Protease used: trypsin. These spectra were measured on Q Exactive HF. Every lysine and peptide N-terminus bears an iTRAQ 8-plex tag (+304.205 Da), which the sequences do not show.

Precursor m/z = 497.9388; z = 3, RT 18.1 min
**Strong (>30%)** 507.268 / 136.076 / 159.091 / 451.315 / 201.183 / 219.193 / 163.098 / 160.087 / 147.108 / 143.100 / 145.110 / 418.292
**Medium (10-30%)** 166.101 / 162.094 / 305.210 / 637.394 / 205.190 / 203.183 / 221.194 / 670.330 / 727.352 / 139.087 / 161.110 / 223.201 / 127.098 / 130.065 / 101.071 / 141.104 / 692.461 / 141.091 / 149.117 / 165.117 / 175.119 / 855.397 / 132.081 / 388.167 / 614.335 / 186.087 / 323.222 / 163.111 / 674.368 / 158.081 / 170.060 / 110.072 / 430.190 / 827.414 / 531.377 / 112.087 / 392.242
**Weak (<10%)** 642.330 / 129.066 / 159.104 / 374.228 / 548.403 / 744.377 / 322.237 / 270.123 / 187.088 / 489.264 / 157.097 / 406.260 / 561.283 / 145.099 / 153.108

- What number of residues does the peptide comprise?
  Its length is 7 residues.

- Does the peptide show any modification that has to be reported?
  No, nothing to report.

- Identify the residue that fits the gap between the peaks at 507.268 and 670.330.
  The spacing of 163.062 matches tyrosine (Y), whose residue mass is 163.063.

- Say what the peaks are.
  - y1 +K, 451.315
- y2 +W, 637.394
- b1 +S, 392.242
- b2 +D, 507.268
- b3 +Y, 670.330
- b4 +G, 727.352
- a3, 642.330
- imm Q, 101.071
- imm Y, 136.076
- imm W, 159.091
- cleaved tag, 305.210

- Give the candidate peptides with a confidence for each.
  SDYGQWK - near certain

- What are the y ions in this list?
  y1 and y2.

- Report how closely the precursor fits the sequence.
  theoretical_mz=497.9399; error=-2.2 ppm.

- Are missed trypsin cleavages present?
  No missed sites.